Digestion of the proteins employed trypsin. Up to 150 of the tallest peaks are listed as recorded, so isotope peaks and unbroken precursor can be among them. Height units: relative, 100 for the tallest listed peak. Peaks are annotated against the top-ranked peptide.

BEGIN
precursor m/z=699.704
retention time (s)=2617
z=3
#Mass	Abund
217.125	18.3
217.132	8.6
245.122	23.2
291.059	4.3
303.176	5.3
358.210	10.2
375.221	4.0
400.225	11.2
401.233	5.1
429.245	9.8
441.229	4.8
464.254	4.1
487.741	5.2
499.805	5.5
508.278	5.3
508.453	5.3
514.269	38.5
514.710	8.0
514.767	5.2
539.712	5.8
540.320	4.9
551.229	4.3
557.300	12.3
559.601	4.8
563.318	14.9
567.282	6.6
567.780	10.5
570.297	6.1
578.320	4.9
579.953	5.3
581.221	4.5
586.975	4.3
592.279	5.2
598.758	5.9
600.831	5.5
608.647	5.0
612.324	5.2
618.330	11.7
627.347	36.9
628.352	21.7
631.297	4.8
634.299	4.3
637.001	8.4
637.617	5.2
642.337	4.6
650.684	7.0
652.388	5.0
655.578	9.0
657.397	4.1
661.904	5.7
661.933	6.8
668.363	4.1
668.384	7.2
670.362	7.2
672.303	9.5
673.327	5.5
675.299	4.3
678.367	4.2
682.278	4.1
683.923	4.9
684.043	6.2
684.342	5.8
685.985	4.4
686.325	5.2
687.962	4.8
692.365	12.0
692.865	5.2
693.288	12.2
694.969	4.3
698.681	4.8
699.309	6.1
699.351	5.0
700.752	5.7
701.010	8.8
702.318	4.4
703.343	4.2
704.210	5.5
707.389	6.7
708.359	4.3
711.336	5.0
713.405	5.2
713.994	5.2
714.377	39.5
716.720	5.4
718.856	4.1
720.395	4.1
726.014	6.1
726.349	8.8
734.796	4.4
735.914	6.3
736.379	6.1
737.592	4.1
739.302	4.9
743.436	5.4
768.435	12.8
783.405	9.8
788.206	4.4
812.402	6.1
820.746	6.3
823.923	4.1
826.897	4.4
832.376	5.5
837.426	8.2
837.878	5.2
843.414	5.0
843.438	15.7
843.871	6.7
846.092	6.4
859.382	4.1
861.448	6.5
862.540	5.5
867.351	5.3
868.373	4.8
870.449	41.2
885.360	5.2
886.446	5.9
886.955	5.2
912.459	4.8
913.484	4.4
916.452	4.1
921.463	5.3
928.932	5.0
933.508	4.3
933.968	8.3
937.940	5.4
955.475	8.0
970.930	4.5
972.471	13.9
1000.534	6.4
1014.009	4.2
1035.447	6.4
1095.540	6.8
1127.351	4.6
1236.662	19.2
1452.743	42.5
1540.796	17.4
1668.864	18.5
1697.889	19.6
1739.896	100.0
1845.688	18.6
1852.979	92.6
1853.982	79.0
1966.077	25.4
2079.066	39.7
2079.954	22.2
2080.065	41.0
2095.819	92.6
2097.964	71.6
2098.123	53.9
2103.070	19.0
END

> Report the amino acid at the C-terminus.
It is arginine (R).

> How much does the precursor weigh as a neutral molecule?
2096.090 Da; that is (m/z − 1.00728) times 3.

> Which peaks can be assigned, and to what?
303.176 [y2 +QR], 400.225 [y3 +P], 514.269 [y4 +N], 627.347 [y5 +L], 714.377 [y6 +S], 843.438 [y7 +E], 972.471 [y8 +E], 1540.796 [y13], 1668.864 [y14 +Q], 1739.896 [y15 +A], 870.449 [y15++], 1852.979 [y16 +I], 618.330 [y16+++], 1966.077 [y17 +L], 358.210 [b3 +MLI], 429.245 [b4 +A], 557.300 [b5 +Q], 713.405 [b6 +R], 563.318 [b10++], 692.365 [b12++ +EE], 1697.889 [b15 +SLN], 684.342 [y12-NH3++], 861.448 [y15-H2O++], 1236.662 [b11-H2O], 1452.743 [b13-H2O], 783.405 [b14-H2O++], 217.132 [a2], 628.352 [y5 isotope], 692.865 [b12++ isotope], 1853.982 [y16 isotope]

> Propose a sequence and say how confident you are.
  MLIAQRPTLTEESLNPQR - 99%